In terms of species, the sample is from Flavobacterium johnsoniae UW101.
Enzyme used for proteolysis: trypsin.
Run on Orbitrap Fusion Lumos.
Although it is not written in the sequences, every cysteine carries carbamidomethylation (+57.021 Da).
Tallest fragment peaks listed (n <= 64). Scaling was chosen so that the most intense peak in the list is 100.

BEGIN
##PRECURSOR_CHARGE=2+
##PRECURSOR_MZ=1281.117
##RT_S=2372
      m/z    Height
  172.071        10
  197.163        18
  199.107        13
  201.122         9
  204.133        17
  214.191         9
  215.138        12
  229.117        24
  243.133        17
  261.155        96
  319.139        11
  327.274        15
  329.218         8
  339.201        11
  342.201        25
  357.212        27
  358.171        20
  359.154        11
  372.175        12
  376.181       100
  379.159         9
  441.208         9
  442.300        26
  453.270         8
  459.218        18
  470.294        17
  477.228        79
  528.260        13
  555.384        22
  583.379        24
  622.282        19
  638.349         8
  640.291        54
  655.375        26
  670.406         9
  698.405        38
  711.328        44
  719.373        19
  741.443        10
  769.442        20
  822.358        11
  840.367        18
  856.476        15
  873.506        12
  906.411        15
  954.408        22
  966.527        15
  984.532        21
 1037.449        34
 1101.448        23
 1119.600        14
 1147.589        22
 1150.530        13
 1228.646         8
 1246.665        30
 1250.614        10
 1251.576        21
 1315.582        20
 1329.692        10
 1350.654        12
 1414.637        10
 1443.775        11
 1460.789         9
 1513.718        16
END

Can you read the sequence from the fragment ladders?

The precursor ion (m/z 1281.117, charge 2+) has a neutral mass of 2560.219 Da.

y ions, from the C-terminus, starting at water plus a proton (19.018):
y2 204.133: +185.115 = a gap that fits G + K (order open)
y3 261.155: +57.022 = G
y4 376.181: +115.026 = maybe D
y5 477.228: +101.047 = T
y6 640.291: +163.063 = Y
y7 711.328: +71.037 = A
y8 840.367: +129.039 = E
y9 954.408: +114.041 = N
y10 1101.448: +147.040 = M(+15.99)
y12 1315.582: +214.134 = a gap that fits L/I + T (order open)
y13 1414.637: +99.055 = V
From the end of the y ladder to the whole peptide (MH+): 1146.59 = an unassigned stretch

Start at 1.007 (a proton) and follow the b series from the N-terminus:
b? 357.212: +356.205 = an unassigned stretch
b? 470.294: +113.082 = L/I
b? 583.379: +113.085 = L/I
b? 698.405: +115.026 = D
b? 769.442: +71.037 = A
b? 856.476: +87.034 = S
b? 984.532: +128.056 = Q
b? 1147.589: +163.057 = Y
b? 1246.665: +99.076 = V
b? 1460.789: +214.124 = a gap that fits L/I + T (order open)

That gives <356.205>LLDASQYV<214.124>M[Oxidation]NEAYT<115.026>G<185.115>; these steps do not settle the rest. I and L are not distinguished.

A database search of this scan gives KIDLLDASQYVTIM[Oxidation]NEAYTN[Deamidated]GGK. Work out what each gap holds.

The gap of 356.205 is KID, calculated 356.206.
The gap of 214.124 is TI, calculated 214.132.
The gap of 115.026 is N[Deamidated], calculated 115.027.
The gap of 185.115 is GK, calculated 185.116.
Total: 2560.237 Da calculated, 2560.219 Da from the precursor.

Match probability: 99%
Annotation:
  201.122 internal VT
  204.133 y2
  214.191 a2
  215.138 internal TI
  229.117 internal ID
  261.155 y3
  329.218 a3
  339.201 b3-H2O
  342.201 internal IDL
  357.212 b3
  358.171 y4-H2O
  359.154 y4-NH3
  376.181 y4
  379.159 internal SQY
  442.300 a4
  453.270 b4-NH3
  459.218 y5-H2O
  470.294 b4
  477.228 y5
  555.384 a5
  583.379 b5
  622.282 y6-H2O
  640.291 y6
  670.406 a6
  698.405 b6
  711.328 y7
  741.443 a7
  769.442 b7
  822.358 y8-H2O
  840.367 y8
  856.476 b8
  954.408 y9
  966.527 b9-H2O
  984.532 b9
  1037.449 y10-CH4SO
  1101.448 y10
  1119.600 a10
  1147.589 b10
  1150.530 y11-CH4SO
  1228.646 b11-H2O
  1246.665 b11
  1251.576 y12-CH4SO
  1315.582 y12
  1329.692 b12-H2O
  1350.654 y13-CH4SO
  1414.637 y13
  1443.775 b13-NH3
  1460.789 b13
  1513.718 y14-CH4SO